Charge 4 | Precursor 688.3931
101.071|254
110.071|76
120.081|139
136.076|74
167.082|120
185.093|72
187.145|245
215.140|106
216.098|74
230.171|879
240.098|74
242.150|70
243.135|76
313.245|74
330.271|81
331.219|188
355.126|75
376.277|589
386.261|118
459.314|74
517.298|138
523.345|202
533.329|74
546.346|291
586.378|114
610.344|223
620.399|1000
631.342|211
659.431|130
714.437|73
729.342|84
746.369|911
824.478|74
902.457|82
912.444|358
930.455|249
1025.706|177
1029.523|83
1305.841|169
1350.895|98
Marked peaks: y1 at 376.277; y2 at 523.345; y3 at 620.399; y7 at 1350.895; b1 at 331.219; b2 at 517.298; b3 at 631.342; b4 at 746.369; b6 at 930.455; b7 at 1029.523; b4-NH3 at 729.342; b6-H2O at 912.444; a6 at 902.457; int PS-H2O at 167.082; int PS at 185.093; int DIK(+229.16) at 586.378; int QDIK(+229.16) at 714.437; imm Q at 101.071; imm F at 120.081; cleaved tag at 230.171
Peptide: (+229.16)-TWNDPSVQQDIK(+229.16)FLPFK(+229.16)
Chance of being right: 0.99
Chemical formula: C121[13C]12H203N26[15N]3O33 | Monoisotopic mass: 2749.5412 Da | Precursor error: +0.8 ppm | Cleavages seen: 10 of 16 | Source protein: Endoplasmic reticulum chaperone BiP (HSPA5, P11021) | Position in protein: 102-118 | Species: Homo sapiens | Order not shown by the fragments: P5-S6, Q8-D10, I11-L14

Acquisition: Sample: Homo sapiens. The proteins had been digested by trypsin. Mass spectrometer: Q Exactive HF-X. Multiply charged fragments may be listed at their singly charged m/z, since the data were charge-deconvoluted.